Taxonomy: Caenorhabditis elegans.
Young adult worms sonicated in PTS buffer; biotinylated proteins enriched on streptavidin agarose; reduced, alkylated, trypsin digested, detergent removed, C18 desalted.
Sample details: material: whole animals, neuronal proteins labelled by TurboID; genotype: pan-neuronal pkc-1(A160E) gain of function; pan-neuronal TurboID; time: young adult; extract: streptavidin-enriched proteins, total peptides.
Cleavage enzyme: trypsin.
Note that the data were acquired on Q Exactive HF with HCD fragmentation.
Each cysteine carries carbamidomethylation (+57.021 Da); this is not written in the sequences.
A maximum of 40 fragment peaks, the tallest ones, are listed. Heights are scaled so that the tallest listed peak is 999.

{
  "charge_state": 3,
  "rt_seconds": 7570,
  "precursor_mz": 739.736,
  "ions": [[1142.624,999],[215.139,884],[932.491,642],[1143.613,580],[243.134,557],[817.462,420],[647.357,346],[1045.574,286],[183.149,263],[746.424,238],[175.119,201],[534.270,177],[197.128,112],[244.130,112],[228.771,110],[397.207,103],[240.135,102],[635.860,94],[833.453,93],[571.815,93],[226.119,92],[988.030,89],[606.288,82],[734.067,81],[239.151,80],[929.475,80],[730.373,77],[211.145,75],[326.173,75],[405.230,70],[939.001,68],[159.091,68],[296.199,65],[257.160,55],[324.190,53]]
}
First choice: ELVDKYAQKPIDAVIEMVR
Estimated confidence: 0.99
Modifications: none
Chemical formula: C99H165N25O30S
Cleavages seen: 11 of 18
Protein: Staphylococcal nuclease domain-containing protein 1 (tsn-1, Q19328)
Residues: 185-203
Taxon: Caenorhabditis elegans
Precursor neutral mass: 2216.186 Da
Order not shown by the fragments: E1-L2, V3-Q8, M17-V18
Assigned peaks:
y1: 175.119
int PI-CO: 183.149
int PI: 211.145
a2: 215.139
b2: 243.134
int DK: 244.130
y2-NH3: 257.160
b3-H2O: 324.190
int PID: 326.173
int PIDA: 397.207
y3: 405.230
y4: 534.270
y10^2: 571.815
y11^2: 635.860
y5: 647.357
b6-H2O: 730.373
parent-NH3^3: 734.067
y6: 746.424
y7: 817.462
b15-H2O^2: 833.453
b8-H2O: 929.475
y8: 932.491
y17^2: 988.030
y9: 1045.574
y10: 1142.624